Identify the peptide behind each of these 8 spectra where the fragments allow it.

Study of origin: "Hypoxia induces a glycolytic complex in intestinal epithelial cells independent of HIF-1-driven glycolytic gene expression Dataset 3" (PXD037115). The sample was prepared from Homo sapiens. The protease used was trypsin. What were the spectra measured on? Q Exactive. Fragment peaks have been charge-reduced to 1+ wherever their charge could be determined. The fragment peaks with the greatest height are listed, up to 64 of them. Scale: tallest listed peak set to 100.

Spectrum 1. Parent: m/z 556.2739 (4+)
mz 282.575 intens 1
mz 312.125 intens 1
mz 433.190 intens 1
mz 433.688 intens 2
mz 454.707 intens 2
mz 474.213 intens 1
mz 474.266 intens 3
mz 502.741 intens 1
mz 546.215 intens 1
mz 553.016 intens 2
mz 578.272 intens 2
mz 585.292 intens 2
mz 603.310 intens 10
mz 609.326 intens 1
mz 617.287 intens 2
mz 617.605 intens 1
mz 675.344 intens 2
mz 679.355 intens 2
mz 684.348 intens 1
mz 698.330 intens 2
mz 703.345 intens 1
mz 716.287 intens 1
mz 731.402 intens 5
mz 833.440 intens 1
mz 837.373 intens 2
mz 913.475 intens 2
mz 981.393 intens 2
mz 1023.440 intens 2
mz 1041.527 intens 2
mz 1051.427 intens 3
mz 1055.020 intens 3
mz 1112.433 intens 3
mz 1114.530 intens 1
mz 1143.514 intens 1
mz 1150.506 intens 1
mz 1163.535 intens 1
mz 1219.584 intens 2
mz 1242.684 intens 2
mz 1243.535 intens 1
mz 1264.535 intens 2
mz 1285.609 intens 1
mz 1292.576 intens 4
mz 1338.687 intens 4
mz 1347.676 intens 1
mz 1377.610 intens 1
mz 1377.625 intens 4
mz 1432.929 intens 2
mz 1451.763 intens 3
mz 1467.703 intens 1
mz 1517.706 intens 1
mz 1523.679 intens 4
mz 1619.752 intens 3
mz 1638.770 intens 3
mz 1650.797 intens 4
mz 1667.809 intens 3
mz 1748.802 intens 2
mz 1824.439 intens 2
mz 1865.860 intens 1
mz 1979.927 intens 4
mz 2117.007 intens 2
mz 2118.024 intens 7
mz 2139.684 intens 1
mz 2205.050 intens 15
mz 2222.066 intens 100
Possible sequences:
1) NKLNDLEDALQQAKEDLAR and a calcium ion in place of two protons (+37.947 Da), position not fixed by the fragments (probable, 90%)
Peak identities:
mz 282.575 intens 1 [unassigned]
mz 312.125 intens 1 [b5++]
mz 433.190 intens 1 [b7++]
mz 433.688 intens 2 [unassigned]
mz 454.707 intens 2 [unassigned]
mz 474.213 intens 1 [unassigned]
mz 474.266 intens 3 [y4]
mz 502.741 intens 1 [unassigned]
mz 546.215 intens 1 [unassigned]
mz 553.016 intens 2 [unassigned]
mz 578.272 intens 2 [unassigned]
mz 585.292 intens 2 [y5-H2O]
mz 603.310 intens 10 [y5]
mz 609.326 intens 1 [unassigned]
mz 617.287 intens 2 [unassigned]
mz 617.605 intens 1 [unassigned]
mz 675.344 intens 2 [unassigned]
mz 679.355 intens 2 [y12++]
mz 684.348 intens 1 [unassigned]
mz 698.330 intens 2 [unassigned]
mz 703.345 intens 1 [y18+++]
mz 716.287 intens 1 [unassigned]
mz 731.402 intens 5 [y6]
mz 833.440 intens 1 [unassigned]
mz 837.373 intens 2 [unassigned]
mz 913.475 intens 2 [y8-NH3]
mz 981.393 intens 2 [unassigned]
mz 1023.440 intens 2 [a9]
mz 1041.527 intens 2 [y9-NH3]
mz 1051.427 intens 3 [b9]
mz 1055.020 intens 3 [unassigned]
mz 1112.433 intens 3 [unassigned]
mz 1114.530 intens 1 [unassigned]
mz 1143.514 intens 1 [unassigned]
mz 1150.506 intens 1 [unassigned]
mz 1163.535 intens 1 [unassigned]
mz 1219.584 intens 2 [unassigned]
mz 1242.684 intens 2 [y11]
mz 1243.535 intens 1 [unassigned]
mz 1264.535 intens 2 [unassigned]
mz 1285.609 intens 1 [unassigned]
mz 1292.576 intens 4 [b11]
mz 1338.687 intens 4 [unassigned]
mz 1347.676 intens 1 [unassigned]
mz 1377.610 intens 1 [unassigned]
mz 1377.625 intens 4 [unassigned]
mz 1432.929 intens 2 [unassigned]
mz 1451.763 intens 3 [unassigned]
mz 1467.703 intens 1 [unassigned]
mz 1517.706 intens 1 [unassigned]
mz 1523.679 intens 4 [unassigned]
mz 1619.752 intens 3 [b14]
mz 1638.770 intens 3 [unassigned]
mz 1650.797 intens 4 [unassigned]
mz 1667.809 intens 3 [unassigned]
mz 1748.802 intens 2 [b15]
mz 1824.439 intens 2 [unassigned]
mz 1865.860 intens 1 [unassigned]
mz 1979.927 intens 4 [y17]
mz 2117.007 intens 2 [unassigned]
mz 2118.024 intens 7 [unassigned]
mz 2139.684 intens 1 [unassigned]
mz 2205.050 intens 15 [unassigned]
mz 2222.066 intens 100 [precursor]

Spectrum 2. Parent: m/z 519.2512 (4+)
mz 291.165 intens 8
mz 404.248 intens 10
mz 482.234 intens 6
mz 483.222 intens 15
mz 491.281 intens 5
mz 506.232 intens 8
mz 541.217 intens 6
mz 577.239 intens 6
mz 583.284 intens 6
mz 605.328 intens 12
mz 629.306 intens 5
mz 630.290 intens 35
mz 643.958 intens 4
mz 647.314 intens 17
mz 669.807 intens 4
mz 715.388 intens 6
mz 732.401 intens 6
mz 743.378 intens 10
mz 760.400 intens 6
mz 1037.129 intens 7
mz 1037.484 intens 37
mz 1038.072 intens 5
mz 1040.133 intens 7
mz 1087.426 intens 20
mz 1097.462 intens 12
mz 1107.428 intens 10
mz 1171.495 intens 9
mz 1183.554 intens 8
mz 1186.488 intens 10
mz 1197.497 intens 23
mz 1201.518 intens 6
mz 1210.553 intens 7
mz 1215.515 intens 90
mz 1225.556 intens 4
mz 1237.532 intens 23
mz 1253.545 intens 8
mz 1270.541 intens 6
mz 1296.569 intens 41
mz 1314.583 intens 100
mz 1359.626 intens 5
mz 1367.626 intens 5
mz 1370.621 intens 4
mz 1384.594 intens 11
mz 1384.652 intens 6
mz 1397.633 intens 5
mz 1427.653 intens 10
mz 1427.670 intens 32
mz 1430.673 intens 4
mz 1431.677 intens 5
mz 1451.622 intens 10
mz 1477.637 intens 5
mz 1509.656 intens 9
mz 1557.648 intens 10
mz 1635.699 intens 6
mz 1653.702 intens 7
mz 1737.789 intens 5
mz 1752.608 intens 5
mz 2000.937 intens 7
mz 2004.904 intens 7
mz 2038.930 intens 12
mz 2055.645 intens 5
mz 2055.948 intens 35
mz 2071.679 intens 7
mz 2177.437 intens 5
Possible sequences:
1) QKGADFLVTEVENGGSLGSK with a calcium ion in place of two protons (+37.947 Da); the site is not settled (uncertain, 40%)
2) something else (uncertain, 60%)
Peak identities:
mz 291.165 intens 8 [y3]
mz 404.248 intens 10 [y4]
mz 482.234 intens 6 [b5-H2O]
mz 483.222 intens 15 [b5-NH3]
mz 491.281 intens 5 [y5]
mz 506.232 intens 8 [unassigned]
mz 541.217 intens 6 [unassigned]
mz 577.239 intens 6 [unassigned]
mz 583.284 intens 6 [unassigned]
mz 605.328 intens 12 [y7]
mz 629.306 intens 5 [b6-H2O]
mz 630.290 intens 35 [b6-NH3]
mz 643.958 intens 4 [unassigned]
mz 647.314 intens 17 [b6]
mz 669.807 intens 4 [unassigned]
mz 715.388 intens 6 [unassigned]
mz 732.401 intens 6 [a7]
mz 743.378 intens 10 [b7-NH3]
mz 760.400 intens 6 [b7]
mz 1037.129 intens 7 [unassigned]
mz 1037.484 intens 37 [precursor++]
mz 1038.072 intens 5 [unassigned]
mz 1040.133 intens 7 [unassigned]
mz 1087.426 intens 20 [unassigned]
mz 1097.462 intens 12 [unassigned]
mz 1107.428 intens 10 [unassigned]
mz 1171.495 intens 9 [unassigned]
mz 1183.554 intens 8 [unassigned]
mz 1186.488 intens 10 [unassigned]
mz 1197.497 intens 23 [y12-H2O]
mz 1201.518 intens 6 [unassigned]
mz 1210.553 intens 7 [unassigned]
mz 1215.515 intens 90 [y12]
mz 1225.556 intens 4 [unassigned]
mz 1237.532 intens 23 [unassigned]
mz 1253.545 intens 8 [unassigned]
mz 1270.541 intens 6 [unassigned]
mz 1296.569 intens 41 [y13-H2O]
mz 1314.583 intens 100 [y13]
mz 1359.626 intens 5 [unassigned]
mz 1367.626 intens 5 [unassigned]
mz 1370.621 intens 4 [unassigned]
mz 1384.594 intens 11 [unassigned]
mz 1384.652 intens 6 [unassigned]
mz 1397.633 intens 5 [unassigned]
mz 1427.653 intens 10 [unassigned]
mz 1427.670 intens 32 [y14]
mz 1430.673 intens 4 [unassigned]
mz 1431.677 intens 5 [unassigned]
mz 1451.622 intens 10 [unassigned]
mz 1477.637 intens 5 [unassigned]
mz 1509.656 intens 9 [b14-NH3]
mz 1557.648 intens 10 [unassigned]
mz 1635.699 intens 6 [unassigned]
mz 1653.702 intens 7 [b16-NH3]
mz 1737.789 intens 5 [unassigned]
mz 1752.608 intens 5 [unassigned]
mz 2000.937 intens 7 [unassigned]
mz 2004.904 intens 7 [unassigned]
mz 2038.930 intens 12 [unassigned]
mz 2055.645 intens 5 [unassigned]
mz 2055.948 intens 35 [unassigned]
mz 2071.679 intens 7 [unassigned]
mz 2177.437 intens 5 [unassigned]

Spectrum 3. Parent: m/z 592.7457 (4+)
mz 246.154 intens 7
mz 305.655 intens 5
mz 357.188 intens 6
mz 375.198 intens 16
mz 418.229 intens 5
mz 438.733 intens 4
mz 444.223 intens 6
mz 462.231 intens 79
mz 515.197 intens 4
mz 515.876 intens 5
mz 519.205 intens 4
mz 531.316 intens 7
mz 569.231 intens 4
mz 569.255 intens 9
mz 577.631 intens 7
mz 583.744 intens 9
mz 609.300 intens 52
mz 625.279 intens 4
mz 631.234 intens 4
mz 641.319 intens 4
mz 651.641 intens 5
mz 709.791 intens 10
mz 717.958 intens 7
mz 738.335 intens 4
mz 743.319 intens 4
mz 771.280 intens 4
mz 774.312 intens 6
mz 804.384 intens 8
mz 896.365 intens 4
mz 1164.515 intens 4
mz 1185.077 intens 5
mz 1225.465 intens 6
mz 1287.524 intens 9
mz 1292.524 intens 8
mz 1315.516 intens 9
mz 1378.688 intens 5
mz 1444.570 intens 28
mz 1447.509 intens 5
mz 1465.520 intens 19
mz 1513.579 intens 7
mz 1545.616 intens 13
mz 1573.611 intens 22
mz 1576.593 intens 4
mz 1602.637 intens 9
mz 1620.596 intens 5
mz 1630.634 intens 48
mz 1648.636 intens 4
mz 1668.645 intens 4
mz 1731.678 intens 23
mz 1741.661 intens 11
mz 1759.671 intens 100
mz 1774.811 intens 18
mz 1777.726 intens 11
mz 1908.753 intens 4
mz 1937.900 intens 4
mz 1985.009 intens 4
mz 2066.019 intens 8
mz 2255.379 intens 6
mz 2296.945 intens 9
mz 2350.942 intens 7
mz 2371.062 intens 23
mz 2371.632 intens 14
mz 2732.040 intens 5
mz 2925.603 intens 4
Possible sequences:
1) AFVHWYVGEGMEEGEFSEAR plus a calcium ion in place of two protons (+37.947 Da), site not determined (probable, 90%)
Peak identities:
mz 246.154 intens 7 [y2]
mz 305.655 intens 5 [unassigned]
mz 357.188 intens 6 [y3-H2O]
mz 375.198 intens 16 [y3]
mz 418.229 intens 5 [unassigned]
mz 438.733 intens 4 [unassigned]
mz 444.223 intens 6 [y4-H2O]
mz 462.231 intens 79 [y4]
mz 515.197 intens 4 [unassigned]
mz 515.876 intens 5 [unassigned]
mz 519.205 intens 4 [unassigned]
mz 531.316 intens 7 [unassigned]
mz 569.231 intens 4 [unassigned]
mz 569.255 intens 9 [unassigned]
mz 577.631 intens 7 [unassigned]
mz 583.744 intens 9 [b10-H2O++]
mz 609.300 intens 52 [y5]
mz 625.279 intens 4 [unassigned]
mz 631.234 intens 4 [unassigned]
mz 641.319 intens 4 [b5]
mz 651.641 intens 5 [unassigned]
mz 709.791 intens 10 [unassigned]
mz 717.958 intens 7 [unassigned]
mz 738.335 intens 4 [y6]
mz 743.319 intens 4 [unassigned]
mz 771.280 intens 4 [unassigned]
mz 774.312 intens 6 [unassigned]
mz 804.384 intens 8 [b6]
mz 896.365 intens 4 [unassigned]
mz 1164.515 intens 4 [unassigned]
mz 1185.077 intens 5 [unassigned]
mz 1225.465 intens 6 [unassigned]
mz 1287.524 intens 9 [a11]
mz 1292.524 intens 8 [unassigned]
mz 1315.516 intens 9 [b11]
mz 1378.688 intens 5 [unassigned]
mz 1444.570 intens 28 [b12]
mz 1447.509 intens 5 [y13-H2O]
mz 1465.520 intens 19 [y13]
mz 1513.579 intens 7 [unassigned]
mz 1545.616 intens 13 [a13]
mz 1573.611 intens 22 [b13]
mz 1576.593 intens 4 [unassigned]
mz 1602.637 intens 9 [a14]
mz 1620.596 intens 5 [unassigned]
mz 1630.634 intens 48 [b14]
mz 1648.636 intens 4 [unassigned]
mz 1668.645 intens 4 [unassigned]
mz 1731.678 intens 23 [a15]
mz 1741.661 intens 11 [b15-H2O]
mz 1759.671 intens 100 [b15]
mz 1774.811 intens 18 [unassigned]
mz 1777.726 intens 11 [unassigned]
mz 1908.753 intens 4 [unassigned]
mz 1937.900 intens 4 [unassigned]
mz 1985.009 intens 4 [unassigned]
mz 2066.019 intens 8 [unassigned]
mz 2255.379 intens 6 [unassigned]
mz 2296.945 intens 9 [y19]
mz 2350.942 intens 7 [unassigned]
mz 2371.062 intens 23 [unassigned]
mz 2371.632 intens 14 [unassigned]
mz 2732.040 intens 5 [unassigned]
mz 2925.603 intens 4 [unassigned]

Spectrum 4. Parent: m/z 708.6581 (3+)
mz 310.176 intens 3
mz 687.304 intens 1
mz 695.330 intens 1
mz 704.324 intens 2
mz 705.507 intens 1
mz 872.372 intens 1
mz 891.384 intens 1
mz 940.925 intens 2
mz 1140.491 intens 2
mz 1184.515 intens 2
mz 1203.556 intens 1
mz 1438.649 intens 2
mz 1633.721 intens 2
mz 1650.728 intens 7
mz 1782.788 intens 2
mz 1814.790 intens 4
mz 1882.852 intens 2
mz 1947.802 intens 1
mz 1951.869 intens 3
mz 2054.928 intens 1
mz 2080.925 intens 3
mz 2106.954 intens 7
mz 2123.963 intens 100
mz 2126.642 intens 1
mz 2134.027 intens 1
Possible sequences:
1) ATAVMPDGQFKDISLSDYK, carrying a calcium ion in place of two protons (+37.947 Da) at an undetermined site (uncertain, 40%)
2) something else (uncertain, 60%)
Peak identities:
mz 310.176 intens 3 [y2]
mz 687.304 intens 1 [unassigned]
mz 695.330 intens 1 [y6-NH3]
mz 704.324 intens 2 [unassigned]
mz 705.507 intens 1 [unassigned]
mz 872.372 intens 1 [unassigned]
mz 891.384 intens 1 [y15++]
mz 940.925 intens 2 [y16++]
mz 1140.491 intens 2 [unassigned]
mz 1184.515 intens 2 [unassigned]
mz 1203.556 intens 1 [unassigned]
mz 1438.649 intens 2 [y12]
mz 1633.721 intens 2 [y14-NH3]
mz 1650.728 intens 7 [y14]
mz 1782.788 intens 2 [unassigned]
mz 1814.790 intens 4 [b17]
mz 1882.852 intens 2 [unassigned]
mz 1947.802 intens 1 [unassigned]
mz 1951.869 intens 3 [y17]
mz 2054.928 intens 1 [unassigned]
mz 2080.925 intens 3 [unassigned]
mz 2106.954 intens 7 [unassigned]
mz 2123.963 intens 100 [precursor]
mz 2126.642 intens 1 [unassigned]
mz 2134.027 intens 1 [unassigned]

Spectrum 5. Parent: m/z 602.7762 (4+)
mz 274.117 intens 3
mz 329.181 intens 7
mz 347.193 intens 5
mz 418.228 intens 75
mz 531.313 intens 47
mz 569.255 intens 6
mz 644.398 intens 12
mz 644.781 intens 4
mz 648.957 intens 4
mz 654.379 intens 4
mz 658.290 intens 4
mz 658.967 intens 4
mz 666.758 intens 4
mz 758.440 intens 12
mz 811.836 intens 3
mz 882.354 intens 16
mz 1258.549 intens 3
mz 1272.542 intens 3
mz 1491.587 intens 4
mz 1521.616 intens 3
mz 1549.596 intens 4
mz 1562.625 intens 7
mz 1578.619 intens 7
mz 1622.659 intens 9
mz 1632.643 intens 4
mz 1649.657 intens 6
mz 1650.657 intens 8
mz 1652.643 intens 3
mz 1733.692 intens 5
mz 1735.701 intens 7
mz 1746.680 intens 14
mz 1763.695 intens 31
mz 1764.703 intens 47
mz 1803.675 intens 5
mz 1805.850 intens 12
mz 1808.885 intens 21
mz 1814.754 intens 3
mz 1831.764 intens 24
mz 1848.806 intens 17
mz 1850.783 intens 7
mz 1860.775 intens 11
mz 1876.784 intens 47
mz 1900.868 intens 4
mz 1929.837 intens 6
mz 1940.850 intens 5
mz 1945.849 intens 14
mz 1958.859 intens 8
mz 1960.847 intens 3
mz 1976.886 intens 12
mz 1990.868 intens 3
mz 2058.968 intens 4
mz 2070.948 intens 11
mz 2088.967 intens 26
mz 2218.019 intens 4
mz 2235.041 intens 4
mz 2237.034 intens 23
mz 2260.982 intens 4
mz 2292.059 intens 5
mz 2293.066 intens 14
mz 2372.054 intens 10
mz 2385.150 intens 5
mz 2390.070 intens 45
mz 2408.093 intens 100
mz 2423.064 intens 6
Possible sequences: no peptide assigned

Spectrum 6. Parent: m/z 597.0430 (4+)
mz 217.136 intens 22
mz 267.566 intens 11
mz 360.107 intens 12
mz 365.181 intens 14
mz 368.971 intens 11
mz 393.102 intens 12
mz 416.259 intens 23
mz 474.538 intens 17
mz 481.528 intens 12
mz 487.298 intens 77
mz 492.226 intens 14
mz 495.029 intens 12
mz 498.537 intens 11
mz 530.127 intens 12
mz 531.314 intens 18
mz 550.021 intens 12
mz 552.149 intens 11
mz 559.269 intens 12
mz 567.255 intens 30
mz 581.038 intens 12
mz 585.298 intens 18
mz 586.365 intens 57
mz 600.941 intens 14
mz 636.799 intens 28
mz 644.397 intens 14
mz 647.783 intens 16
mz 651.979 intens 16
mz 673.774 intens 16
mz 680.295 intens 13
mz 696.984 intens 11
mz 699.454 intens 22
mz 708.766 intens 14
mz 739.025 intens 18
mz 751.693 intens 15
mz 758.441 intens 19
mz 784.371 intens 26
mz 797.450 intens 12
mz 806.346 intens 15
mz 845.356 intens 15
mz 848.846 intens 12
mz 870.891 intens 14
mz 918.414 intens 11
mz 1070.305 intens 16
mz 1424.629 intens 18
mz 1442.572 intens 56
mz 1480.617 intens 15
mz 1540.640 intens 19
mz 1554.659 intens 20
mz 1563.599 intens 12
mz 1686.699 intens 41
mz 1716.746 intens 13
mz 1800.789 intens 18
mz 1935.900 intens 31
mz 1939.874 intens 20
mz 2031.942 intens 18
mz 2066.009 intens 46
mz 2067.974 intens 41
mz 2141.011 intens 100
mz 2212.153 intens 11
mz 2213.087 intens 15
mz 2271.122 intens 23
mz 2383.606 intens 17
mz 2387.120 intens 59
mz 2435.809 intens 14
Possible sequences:
1) MLPTIIADNAGYDSADLVAQLR with a potassium ion in place of a proton (+37.956 Da) (unlocalised) (uncertain, 40%)
2) something else (uncertain, 60%)
Peak identities:
mz 217.136 intens 22 [a2]
mz 267.566 intens 11 [unassigned]
mz 360.107 intens 12 [unassigned]
mz 365.181 intens 14 [unassigned]
mz 368.971 intens 11 [unassigned]
mz 393.102 intens 12 [unassigned]
mz 416.259 intens 23 [y3]
mz 474.538 intens 17 [unassigned]
mz 481.528 intens 12 [unassigned]
mz 487.298 intens 77 [y4]
mz 492.226 intens 14 [unassigned]
mz 495.029 intens 12 [unassigned]
mz 498.537 intens 11 [unassigned]
mz 530.127 intens 12 [unassigned]
mz 531.314 intens 18 [unassigned]
mz 550.021 intens 12 [unassigned]
mz 552.149 intens 11 [unassigned]
mz 559.269 intens 12 [unassigned]
mz 567.255 intens 30 [unassigned]
mz 581.038 intens 12 [unassigned]
mz 585.298 intens 18 [unassigned]
mz 586.365 intens 57 [y5]
mz 600.941 intens 14 [unassigned]
mz 636.799 intens 28 [unassigned]
mz 644.397 intens 14 [unassigned]
mz 647.783 intens 16 [unassigned]
mz 651.979 intens 16 [unassigned]
mz 673.774 intens 16 [unassigned]
mz 680.295 intens 13 [unassigned]
mz 696.984 intens 11 [unassigned]
mz 699.454 intens 22 [y6]
mz 708.766 intens 14 [unassigned]
mz 739.025 intens 18 [unassigned]
mz 751.693 intens 15 [unassigned]
mz 758.441 intens 19 [unassigned]
mz 784.371 intens 26 [unassigned]
mz 797.450 intens 12 [y7-NH3]
mz 806.346 intens 15 [unassigned]
mz 845.356 intens 15 [unassigned]
mz 848.846 intens 12 [unassigned]
mz 870.891 intens 14 [unassigned]
mz 918.414 intens 11 [unassigned]
mz 1070.305 intens 16 [unassigned]
mz 1424.629 intens 18 [unassigned]
mz 1442.572 intens 56 [unassigned]
mz 1480.617 intens 15 [unassigned]
mz 1540.640 intens 19 [unassigned]
mz 1554.659 intens 20 [b15-NH3]
mz 1563.599 intens 12 [unassigned]
mz 1686.699 intens 41 [b16]
mz 1716.746 intens 13 [y16]
mz 1800.789 intens 18 [unassigned]
mz 1935.900 intens 31 [unassigned]
mz 1939.874 intens 20 [unassigned]
mz 2031.942 intens 18 [unassigned]
mz 2066.009 intens 46 [unassigned]
mz 2067.974 intens 41 [unassigned]
mz 2141.011 intens 100 [y20]
mz 2212.153 intens 11 [unassigned]
mz 2213.087 intens 15 [unassigned]
mz 2271.122 intens 23 [unassigned]
mz 2383.606 intens 17 [unassigned]
mz 2387.120 intens 59 [unassigned]
mz 2435.809 intens 14 [unassigned]

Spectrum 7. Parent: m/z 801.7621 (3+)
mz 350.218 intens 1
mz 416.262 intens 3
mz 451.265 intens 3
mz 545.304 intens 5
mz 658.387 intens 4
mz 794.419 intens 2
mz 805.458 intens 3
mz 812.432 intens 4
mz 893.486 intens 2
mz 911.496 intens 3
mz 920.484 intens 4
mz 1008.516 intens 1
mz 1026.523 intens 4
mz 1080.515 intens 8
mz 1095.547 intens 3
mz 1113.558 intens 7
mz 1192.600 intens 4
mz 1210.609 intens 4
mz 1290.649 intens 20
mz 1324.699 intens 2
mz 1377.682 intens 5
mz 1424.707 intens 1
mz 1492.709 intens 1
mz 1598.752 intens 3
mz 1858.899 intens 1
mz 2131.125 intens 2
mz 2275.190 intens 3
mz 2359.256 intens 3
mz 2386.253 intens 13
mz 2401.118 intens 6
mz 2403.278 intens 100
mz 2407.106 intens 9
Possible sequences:
1) KPLVIIAEDVDGEALSTLVLNR, carrying a calcium ion in place of two protons (+37.947 Da) at an undetermined site (uncertain, 40%)
2) something else (uncertain, 60%)
Peak identities:
mz 350.218 intens 1 [unassigned]
mz 416.262 intens 3 [unassigned]
mz 451.265 intens 3 [unassigned]
mz 545.304 intens 5 [unassigned]
mz 658.387 intens 4 [unassigned]
mz 794.419 intens 2 [unassigned]
mz 805.458 intens 3 [unassigned]
mz 812.432 intens 4 [unassigned]
mz 893.486 intens 2 [unassigned]
mz 911.496 intens 3 [unassigned]
mz 920.484 intens 4 [unassigned]
mz 1008.516 intens 1 [unassigned]
mz 1026.523 intens 4 [unassigned]
mz 1080.515 intens 8 [unassigned]
mz 1095.547 intens 3 [unassigned]
mz 1113.558 intens 7 [unassigned]
mz 1192.600 intens 4 [y11-H2O]
mz 1210.609 intens 4 [y11]
mz 1290.649 intens 20 [unassigned]
mz 1324.699 intens 2 [unassigned]
mz 1377.682 intens 5 [unassigned]
mz 1424.707 intens 1 [y13]
mz 1492.709 intens 1 [unassigned]
mz 1598.752 intens 3 [unassigned]
mz 1858.899 intens 1 [unassigned]
mz 2131.125 intens 2 [unassigned]
mz 2275.190 intens 3 [y21]
mz 2359.256 intens 3 [unassigned]
mz 2386.253 intens 13 [unassigned]
mz 2401.118 intens 6 [unassigned]
mz 2403.278 intens 100 [precursor]
mz 2407.106 intens 9 [unassigned]

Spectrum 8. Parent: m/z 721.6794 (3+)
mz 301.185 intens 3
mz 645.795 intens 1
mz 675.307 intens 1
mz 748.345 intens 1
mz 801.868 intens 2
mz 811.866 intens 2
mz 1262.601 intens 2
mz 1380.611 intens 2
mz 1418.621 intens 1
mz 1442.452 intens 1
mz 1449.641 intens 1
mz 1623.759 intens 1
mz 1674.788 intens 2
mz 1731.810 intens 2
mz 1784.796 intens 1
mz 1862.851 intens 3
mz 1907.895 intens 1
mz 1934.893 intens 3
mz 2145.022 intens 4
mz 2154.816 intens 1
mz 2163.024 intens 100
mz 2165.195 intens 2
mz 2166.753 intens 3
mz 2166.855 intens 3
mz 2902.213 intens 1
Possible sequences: no reliable match